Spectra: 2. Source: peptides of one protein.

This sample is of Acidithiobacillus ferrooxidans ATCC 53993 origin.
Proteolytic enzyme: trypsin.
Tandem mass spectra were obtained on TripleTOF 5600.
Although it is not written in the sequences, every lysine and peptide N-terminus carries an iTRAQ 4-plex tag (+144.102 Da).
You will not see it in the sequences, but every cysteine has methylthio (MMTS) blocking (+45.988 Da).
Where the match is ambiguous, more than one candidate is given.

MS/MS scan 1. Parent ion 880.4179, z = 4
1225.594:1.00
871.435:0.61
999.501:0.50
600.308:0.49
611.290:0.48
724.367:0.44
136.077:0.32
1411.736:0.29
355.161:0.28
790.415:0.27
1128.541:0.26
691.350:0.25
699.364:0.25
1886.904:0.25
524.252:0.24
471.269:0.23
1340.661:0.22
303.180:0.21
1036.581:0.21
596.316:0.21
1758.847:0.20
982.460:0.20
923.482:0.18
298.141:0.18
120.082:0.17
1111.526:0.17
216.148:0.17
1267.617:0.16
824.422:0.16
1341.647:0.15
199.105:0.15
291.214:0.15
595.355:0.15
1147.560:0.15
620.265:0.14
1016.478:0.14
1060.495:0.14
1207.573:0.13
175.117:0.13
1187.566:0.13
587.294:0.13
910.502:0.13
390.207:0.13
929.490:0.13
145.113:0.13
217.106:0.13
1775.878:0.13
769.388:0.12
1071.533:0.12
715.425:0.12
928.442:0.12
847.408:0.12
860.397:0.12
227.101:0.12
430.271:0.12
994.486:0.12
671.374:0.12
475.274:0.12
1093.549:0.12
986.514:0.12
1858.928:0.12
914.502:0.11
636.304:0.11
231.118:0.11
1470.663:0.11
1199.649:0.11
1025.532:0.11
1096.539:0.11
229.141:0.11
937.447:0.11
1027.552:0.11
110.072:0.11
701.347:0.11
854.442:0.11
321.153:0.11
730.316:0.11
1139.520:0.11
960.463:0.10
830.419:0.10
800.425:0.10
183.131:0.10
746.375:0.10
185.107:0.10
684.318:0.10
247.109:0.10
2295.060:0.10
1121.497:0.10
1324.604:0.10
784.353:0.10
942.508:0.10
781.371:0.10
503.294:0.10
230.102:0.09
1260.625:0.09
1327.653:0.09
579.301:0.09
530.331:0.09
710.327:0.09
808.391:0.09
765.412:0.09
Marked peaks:
* 175.117 = y1
* 524.252 = y3
* 611.290 = y4
* 724.367 = y5
* 871.435 = y6
* 999.501 = y7
* 1128.541 = y8
* 1225.594 = y9
* 216.148 = b1
* 303.180 = b2
* 471.269 = b4
* 600.308 = b5
* 699.364 = b6
* 800.425 = b7
* 1027.552 = b9
* 1411.736 = b12
* 1758.847 = b15
* 1886.904 = b16
* 1147.560 = b19++
* 1324.604 = b22++
* 321.153 = y2-NH3
* 982.460 = y7-NH3
* 1111.526 = y8-NH3
* 1207.573 = y9-H2O
* 1016.478 = b17-H2O++
* 1187.566 = b20-NH3++
* 1858.928 = a16
* 199.105 = int PE-CO
* 227.101 = int PE
* 355.161 = int PEQ
* 120.082 = Imm-F
* 136.077 = Imm-Y
Interpretation: ASPAEVTQVIRDMSEQYEDPEQFISWYR
ID confidence: 99%
Probably co-isolated: GTSLMGVFGVGYQYLVNDHLGLR/3 at m/z 880.79, with b3 390.207, b4 503.294, b6 691.350, b7 790.415, y9 1036.581, y10 1199.649

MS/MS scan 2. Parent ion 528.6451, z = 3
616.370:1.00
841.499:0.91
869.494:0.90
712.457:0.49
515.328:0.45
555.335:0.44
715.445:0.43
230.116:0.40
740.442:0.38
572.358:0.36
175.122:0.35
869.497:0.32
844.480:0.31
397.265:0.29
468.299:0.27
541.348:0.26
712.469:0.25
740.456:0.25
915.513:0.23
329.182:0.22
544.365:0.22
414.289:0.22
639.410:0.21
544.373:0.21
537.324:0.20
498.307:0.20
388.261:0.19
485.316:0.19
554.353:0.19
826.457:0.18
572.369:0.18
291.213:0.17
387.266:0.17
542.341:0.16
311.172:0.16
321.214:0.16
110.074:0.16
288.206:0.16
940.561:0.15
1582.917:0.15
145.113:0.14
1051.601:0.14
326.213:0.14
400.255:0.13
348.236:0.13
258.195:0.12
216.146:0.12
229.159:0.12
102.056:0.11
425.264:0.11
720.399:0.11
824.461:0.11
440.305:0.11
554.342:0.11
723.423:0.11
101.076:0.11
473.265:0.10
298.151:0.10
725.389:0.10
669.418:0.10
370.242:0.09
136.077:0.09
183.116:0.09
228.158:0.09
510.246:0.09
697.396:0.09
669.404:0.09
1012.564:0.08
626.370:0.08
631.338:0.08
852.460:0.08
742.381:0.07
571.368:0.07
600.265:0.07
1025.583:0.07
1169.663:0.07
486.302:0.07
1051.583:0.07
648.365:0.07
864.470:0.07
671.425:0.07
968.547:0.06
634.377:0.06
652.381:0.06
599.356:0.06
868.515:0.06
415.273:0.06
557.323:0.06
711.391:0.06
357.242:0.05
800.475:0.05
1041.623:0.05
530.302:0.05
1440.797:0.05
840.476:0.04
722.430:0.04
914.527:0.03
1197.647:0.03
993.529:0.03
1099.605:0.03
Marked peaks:
* 175.122 = y1
* 288.206 = y2
* 387.266 = y3
* 515.328 = y4
* 616.370 = y5
* 715.445 = y6
* 844.480 = y7
* 915.513 = y8
* 1012.564 = y9
* 1099.605 = y10
* 258.195 = b1
* 414.289 = b2
* 572.369 = b4
* 669.418 = b5
* 740.456 = b6
* 869.497 = b7
* 968.547 = b8
* 1197.647 = b10
* 370.242 = y3-NH3
* 498.307 = y4-NH3
* 599.356 = y5-NH3
* 397.265 = b2-NH3
* 468.299 = b3-NH3
* 554.353 = b4-H2O
* 555.335 = b4-NH3
* 652.381 = b5-NH3
* 326.213 = b5-H2O++
* 722.430 = b6-H2O
* 723.423 = b6-NH3
* 852.460 = b7-NH3
* 1051.601 = b9-H2O
* 544.365 = a4
* 712.457 = a6
* 841.499 = a7
* 940.561 = a8
* 1169.663 = a10
* 311.172 = int VTQ-H2O
* 329.182 = int VTQ
Interpretation: LRASPAEVTQVIR
ID confidence: 99%

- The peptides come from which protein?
  Trigger factor (tig, B7J789).

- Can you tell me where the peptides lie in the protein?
  LRASPAEVTQVIR (355-367), ASPAEVTQVIRDMSEQYEDPEQFISWYR (357-384).

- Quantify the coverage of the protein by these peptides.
  Coverage: 30 of 434 residues, 7%.